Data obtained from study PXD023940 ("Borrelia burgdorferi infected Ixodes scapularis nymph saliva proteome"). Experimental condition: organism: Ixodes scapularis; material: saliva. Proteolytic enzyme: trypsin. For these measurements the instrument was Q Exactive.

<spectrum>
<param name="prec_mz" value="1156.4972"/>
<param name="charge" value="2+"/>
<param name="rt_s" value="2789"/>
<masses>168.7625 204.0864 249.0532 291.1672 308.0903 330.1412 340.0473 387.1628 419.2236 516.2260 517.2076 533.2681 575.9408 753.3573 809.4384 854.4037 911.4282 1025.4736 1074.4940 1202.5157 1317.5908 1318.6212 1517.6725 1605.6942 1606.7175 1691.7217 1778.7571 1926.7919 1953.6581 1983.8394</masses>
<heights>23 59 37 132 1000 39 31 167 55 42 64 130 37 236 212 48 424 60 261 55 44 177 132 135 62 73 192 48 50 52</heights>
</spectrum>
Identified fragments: 291.17: y3, 419.22: y4, 533.27: y5, 753.36: y7, 854.40: y8, 911.43: y9, 1074.49: y10, 1517.67: y14, 1691.72: y16, 1778.76: y17, 330.14: b3, 387.16: b4, 516.23: b5-H2O, 517.21: b5-NH3
Likeliest peptide: NSQGFSSSSNNQYGTGYNQGSK (almost certain, 99%)
Elemental formula: C94H138N30O39; Monoisotopic mass: 2310.9737 Da; Matched intensity: 49%; Bonds covered: 12 of 21; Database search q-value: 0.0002; Precursor neutral mass: 2310.980 Da; Order taken from the database: N1-Q3, S9-Q12, G16-Y17, G20-K22